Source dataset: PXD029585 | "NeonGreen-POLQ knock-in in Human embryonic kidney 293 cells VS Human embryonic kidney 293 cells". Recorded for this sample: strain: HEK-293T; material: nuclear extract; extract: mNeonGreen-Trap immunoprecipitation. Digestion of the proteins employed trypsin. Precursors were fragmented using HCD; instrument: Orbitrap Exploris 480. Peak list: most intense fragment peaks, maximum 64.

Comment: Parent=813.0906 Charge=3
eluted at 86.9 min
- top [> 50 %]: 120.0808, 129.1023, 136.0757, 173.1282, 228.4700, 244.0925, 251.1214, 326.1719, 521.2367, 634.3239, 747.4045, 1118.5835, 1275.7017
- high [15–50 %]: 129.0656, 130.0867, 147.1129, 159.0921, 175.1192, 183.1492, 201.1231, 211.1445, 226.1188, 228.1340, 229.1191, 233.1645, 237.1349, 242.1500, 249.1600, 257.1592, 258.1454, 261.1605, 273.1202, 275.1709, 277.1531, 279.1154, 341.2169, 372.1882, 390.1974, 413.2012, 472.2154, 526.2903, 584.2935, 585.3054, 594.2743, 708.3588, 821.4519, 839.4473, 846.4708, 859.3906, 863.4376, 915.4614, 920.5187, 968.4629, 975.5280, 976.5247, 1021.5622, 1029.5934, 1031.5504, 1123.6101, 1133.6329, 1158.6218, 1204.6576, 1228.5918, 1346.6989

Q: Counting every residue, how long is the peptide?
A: Residue count: 22.

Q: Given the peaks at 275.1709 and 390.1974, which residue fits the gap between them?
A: They sit 115.0265 apart, and that matches aspartate (D) (residue mass 115.0269).

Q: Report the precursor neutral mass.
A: With 1.00728 as the proton mass, (m/z − 1.00728) × 3 = 2436.250 Da.

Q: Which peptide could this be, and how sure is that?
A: LYTSEISSPIDISGQVILMDQK
Est. probability: 0.99

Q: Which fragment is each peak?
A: 136.0757 [imm Y]; 747.4045 [y6]; 634.3239 [y5]; 326.1719 [internal PID]; 129.1023 [y1-18]; 521.2367 [y4]; 1118.5835 [y10]; 390.1974 [y3]; 147.1129 [y1]; 1031.5504 [y9]; 249.1600 [a2]; 275.1709 [y2]; 846.4708 [y7]; 277.1531 [b2]; 594.2743 [b5]; 258.1454 [y2-17]; 130.0867 [y1-17]; 257.1592 [y2-18]; 413.2012 [internal SPID]; 1346.6989 [y12]; 341.2169 [internal QVI]; 273.1202 [internal SGQ]; 372.1882 [y3-18]